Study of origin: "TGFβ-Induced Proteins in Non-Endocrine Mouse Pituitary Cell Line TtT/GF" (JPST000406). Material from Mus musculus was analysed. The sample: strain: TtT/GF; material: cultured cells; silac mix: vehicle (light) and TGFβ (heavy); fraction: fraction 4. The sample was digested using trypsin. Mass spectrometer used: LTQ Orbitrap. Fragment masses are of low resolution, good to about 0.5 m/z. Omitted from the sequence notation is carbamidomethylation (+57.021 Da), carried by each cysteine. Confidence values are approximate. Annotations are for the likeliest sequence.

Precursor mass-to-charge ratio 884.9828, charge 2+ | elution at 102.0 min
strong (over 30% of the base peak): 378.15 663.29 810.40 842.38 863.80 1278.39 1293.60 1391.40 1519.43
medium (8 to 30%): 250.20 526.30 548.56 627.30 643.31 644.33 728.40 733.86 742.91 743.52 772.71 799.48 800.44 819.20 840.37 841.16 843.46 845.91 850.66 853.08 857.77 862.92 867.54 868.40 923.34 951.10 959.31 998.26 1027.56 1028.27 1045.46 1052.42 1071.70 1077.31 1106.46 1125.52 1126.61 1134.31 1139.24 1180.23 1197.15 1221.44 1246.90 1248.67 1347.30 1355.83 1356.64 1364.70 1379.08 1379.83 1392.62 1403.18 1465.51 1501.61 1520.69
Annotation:
250.20 → y2 +PK(+6.02)
378.15 → y3 +Q
663.29 → y6 +DGI
810.40 → y7 +F
923.34 → y8 +I
1052.42 → y9 +E
1293.60 → y11 +LQ
1364.70 → y12 +A
959.31 → b9
1106.46 → b10 +F
1221.44 → b11 +D
1278.39 → b12 +G
1391.40 → b13 +I
1519.43 → b14 +Q
1501.61 → b14-H2O
First choice: YGALALQEIFDGIQPK(+6.02) (0.99)
Elemental formula: C76[13C]6H127N19O24; Precursor mass error: +0.4 ppm; Cleavages seen: 10 of 15; Precursor neutral mass: 1767.951 Da; Order taken from the database: Y1-L4, L6-Q7, P15-K16